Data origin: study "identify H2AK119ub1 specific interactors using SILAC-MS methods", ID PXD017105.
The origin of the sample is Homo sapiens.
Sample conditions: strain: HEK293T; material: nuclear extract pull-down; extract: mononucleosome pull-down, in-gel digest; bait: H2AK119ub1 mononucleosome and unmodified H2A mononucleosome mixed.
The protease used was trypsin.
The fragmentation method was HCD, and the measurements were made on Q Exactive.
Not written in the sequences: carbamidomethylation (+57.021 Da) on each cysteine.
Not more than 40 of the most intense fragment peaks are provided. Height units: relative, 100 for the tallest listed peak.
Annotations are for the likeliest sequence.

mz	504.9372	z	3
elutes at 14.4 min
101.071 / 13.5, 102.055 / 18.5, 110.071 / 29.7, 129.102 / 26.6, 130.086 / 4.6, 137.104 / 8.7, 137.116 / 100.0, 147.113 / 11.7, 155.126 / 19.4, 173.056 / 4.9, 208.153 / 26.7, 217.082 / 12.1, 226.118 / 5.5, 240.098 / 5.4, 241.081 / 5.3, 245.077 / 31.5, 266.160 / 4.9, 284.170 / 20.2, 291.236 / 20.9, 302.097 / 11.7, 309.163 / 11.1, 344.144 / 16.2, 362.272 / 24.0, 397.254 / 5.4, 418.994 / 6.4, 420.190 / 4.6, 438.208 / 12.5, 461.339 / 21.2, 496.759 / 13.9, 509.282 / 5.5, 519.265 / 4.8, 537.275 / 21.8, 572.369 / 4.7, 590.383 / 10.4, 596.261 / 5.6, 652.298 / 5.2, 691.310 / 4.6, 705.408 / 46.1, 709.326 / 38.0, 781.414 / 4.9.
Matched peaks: y1+ +K[Label:13C(6)15N(2)] (155.126); y2+ +K[Label:13C(6)15N(2)] (291.236); y3+ +A (362.272); y4+ +V (461.339); y5+ +E (590.383); y6+ +D (705.408); b3+ +K[Label:13C(6)15N(2)]GD (309.163); b4+ +E (438.208); b5+ +V (537.275); b6+ +D (652.298); b7+ +G (709.326); y1-H2O+ (137.116); y5-H2O+ (572.369); b4-H2O+ (420.190); b5-H2O+ (519.265); b7-H2O+ (691.310); a5+ (509.282); internal-GDE (302.097); internal-DEV (344.144); immonium E (102.055)
Ranking:
* K[Label:13C(6)15N(2)]GDEVDGVDEVAK[Label:13C(6)15N(2)]K[Label:13C(6)15N(2)] - very high, 99%
Elemental formula: C44[13C]18H105N11[15N]6O25 | Calculated monoisotopic mass: 1511.7893 Da | Error: +0.3 ppm | Explained intensity: 62% | Backbone bonds with an ion: 11 of 13 | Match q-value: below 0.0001 | Species: Homo sapiens | Neutral mass: 1511.790 Da